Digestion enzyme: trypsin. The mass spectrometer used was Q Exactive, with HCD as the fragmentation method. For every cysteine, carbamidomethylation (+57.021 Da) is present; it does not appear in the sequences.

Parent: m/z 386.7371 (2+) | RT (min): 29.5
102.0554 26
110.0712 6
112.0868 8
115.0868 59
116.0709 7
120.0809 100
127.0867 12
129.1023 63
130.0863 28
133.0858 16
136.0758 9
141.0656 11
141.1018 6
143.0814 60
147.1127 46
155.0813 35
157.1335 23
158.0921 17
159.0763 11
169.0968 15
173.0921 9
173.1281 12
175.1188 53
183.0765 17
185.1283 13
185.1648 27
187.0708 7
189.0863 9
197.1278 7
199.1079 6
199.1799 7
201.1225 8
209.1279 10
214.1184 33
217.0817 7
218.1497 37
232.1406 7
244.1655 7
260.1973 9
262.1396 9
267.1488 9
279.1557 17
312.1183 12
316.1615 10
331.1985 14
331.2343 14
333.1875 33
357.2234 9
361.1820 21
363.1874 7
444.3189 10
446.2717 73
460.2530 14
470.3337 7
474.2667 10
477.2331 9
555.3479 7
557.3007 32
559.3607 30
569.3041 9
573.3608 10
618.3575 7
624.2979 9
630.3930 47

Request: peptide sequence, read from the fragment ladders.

Precursor record: m/z 386.7371 | charge 2+ | neutral mass 771.460 Da.

y fragments, read from the C-terminus, starting with one water and one proton (19.018):
y1 175.1188: +156.1010 = R
y2 232.1406: +57.0218 = G
y3 333.1875: +101.0469 = T
y4 446.2717: +113.0842 = L/I
y5 559.3607: +113.0890 = L/I
y6 630.3930: +71.0323 = A
Whole peptide (MH+) minus the last y ion: 142.07 = tentatively A + A

Starting from a proton (1.007), the b series reads from the N-terminus:
b2 143.0814: +142.0741 = tentatively A + A
b3 214.1184: +71.0370 = A

The steps fix [gap 142.0741]ALLTGR, where a mass stands for residues that they leave open. L is written for L/I.

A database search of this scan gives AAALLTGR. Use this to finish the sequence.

Gap 142.0741 -> AA (142.074)
Total: 771.460 Da calculated, 771.460 Da from the precursor.

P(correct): 0.99
Peaks accounted for: immonium R-NH3 at 112.0868, a2 at 115.0868, b2 at 143.0814, y1-NH3 at 158.0921, y1 at 175.1188, b3 at 214.1184, y2 at 232.1406, y3-NH3 at 316.1615, y3 at 333.1875, y4 at 446.2717, y5 at 559.3607, y6 at 630.3930